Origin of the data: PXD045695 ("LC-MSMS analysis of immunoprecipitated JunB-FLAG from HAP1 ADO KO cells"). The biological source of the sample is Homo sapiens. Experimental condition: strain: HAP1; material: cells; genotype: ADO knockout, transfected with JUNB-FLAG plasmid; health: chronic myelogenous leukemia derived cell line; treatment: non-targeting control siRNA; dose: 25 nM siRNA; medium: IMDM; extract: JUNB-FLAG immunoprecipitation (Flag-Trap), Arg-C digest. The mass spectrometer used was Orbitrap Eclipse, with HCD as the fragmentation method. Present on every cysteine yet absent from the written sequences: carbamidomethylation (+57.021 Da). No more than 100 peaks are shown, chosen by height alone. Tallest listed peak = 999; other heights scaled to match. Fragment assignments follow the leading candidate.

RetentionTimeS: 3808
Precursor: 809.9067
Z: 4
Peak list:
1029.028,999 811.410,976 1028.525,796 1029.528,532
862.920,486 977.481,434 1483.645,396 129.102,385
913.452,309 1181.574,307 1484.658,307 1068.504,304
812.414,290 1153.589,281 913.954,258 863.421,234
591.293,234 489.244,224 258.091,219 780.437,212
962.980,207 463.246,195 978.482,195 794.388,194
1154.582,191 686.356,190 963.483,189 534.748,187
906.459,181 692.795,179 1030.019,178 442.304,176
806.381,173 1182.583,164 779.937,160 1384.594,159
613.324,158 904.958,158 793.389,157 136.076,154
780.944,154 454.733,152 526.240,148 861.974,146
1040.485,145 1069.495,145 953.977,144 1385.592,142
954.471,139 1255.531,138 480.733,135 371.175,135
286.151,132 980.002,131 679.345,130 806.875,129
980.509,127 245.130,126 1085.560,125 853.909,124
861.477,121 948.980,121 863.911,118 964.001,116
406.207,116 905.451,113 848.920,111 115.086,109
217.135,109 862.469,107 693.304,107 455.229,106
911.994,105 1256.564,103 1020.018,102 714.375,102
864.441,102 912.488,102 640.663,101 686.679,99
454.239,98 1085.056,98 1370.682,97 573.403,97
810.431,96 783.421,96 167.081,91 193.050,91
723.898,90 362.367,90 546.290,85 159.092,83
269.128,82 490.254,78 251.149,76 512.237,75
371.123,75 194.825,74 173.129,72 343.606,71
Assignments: y5 = 573.403 | y15++ = 906.459 | y16++ +F = 980.002 | y17++ +P = 1028.525 | y18++ +I = 1085.056 | b2 +ER = 286.151 | b8++ = 406.207 | b9++ +P = 454.733 | b10 +C = 1068.504 | b10++ = 534.748 | b11 +I = 1181.574 | b11++ = 591.293 | y17-NH3++ = 1020.018 | b2-NH3 = 269.128 | b7-H2O = 679.345 | b8-H2O = 793.389 | b8-NH3 = 794.388 | b10-NH3++ = 526.240 | PCI internal = 371.175 | VKIT internal = 442.304 | immonium Y = 136.076 | y16++ isotope = 980.509 | y17++ isotope = 1029.028 | y17++ 2nd isotope = 1029.528 | y18++ isotope = 1085.560 | b11 isotope = 1182.583
Possible identities:
#1 ERPGLGSNPCIPFFYRADENDEVKITVI, 90%
Modifications: only the fixed ones; Elemental formula: C144H222N38O45S; Bond coverage: 8 of 27; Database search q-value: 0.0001; Protein match: Golgin subfamily A member 2 (GOLGA2, Q08379); Residues whose order the peaks leave open: E1-R2, P3-N8, F14-V23, K24-I28